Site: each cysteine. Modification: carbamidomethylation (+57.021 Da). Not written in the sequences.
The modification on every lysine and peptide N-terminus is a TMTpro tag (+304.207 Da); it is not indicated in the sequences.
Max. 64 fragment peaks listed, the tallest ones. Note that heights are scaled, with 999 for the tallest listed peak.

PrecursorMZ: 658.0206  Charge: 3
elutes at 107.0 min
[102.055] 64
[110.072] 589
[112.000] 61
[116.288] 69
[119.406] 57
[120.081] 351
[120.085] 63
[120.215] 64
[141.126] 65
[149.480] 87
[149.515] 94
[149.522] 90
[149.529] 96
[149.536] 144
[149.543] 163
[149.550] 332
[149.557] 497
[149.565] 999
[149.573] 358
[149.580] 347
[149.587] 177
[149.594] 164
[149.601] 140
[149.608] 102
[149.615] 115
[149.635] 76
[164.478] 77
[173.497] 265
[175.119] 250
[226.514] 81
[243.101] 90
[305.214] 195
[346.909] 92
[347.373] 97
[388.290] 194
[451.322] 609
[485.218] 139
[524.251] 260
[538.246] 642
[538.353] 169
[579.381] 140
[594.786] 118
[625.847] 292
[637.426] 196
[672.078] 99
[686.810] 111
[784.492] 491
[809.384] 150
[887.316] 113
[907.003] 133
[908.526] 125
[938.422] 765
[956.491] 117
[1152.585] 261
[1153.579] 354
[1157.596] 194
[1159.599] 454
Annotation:
| m/z | ion |
|---|---|
| 451.322 | y1 |
| 538.353 | y2 |
| 637.426 | y3 |
| 784.492 | y4 |
| 809.384 | b4 |
| 938.422 | b5 |
| 538.246 | b6(2+) |
| 594.786 | b7(2+) |
| 102.055 | imm E |
| 110.072 | imm H |
| 120.081 | imm F |
| 305.214 | tag ion |
Best hit: CNTEEHIFVSK - secure
Mods: only the fixed ones
Formula: C74[13C]14H140N18[15N]4O26S
Calculated mass: 1971.0381 Da
Precursor error: +1.0 ppm
Intensity explained: 34%
Bond coverage: 7 of 10
Organism: Mus musculus
Neutral mass: 1971.040 Da
Residues the ladder does not order: C1-E4

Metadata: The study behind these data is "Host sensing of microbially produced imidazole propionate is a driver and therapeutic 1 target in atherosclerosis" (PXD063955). The sample was prepared from Mus musculus. Cleaved with trypsin. Precursors were fragmented using HCD; instrument: Orbitrap Fusion.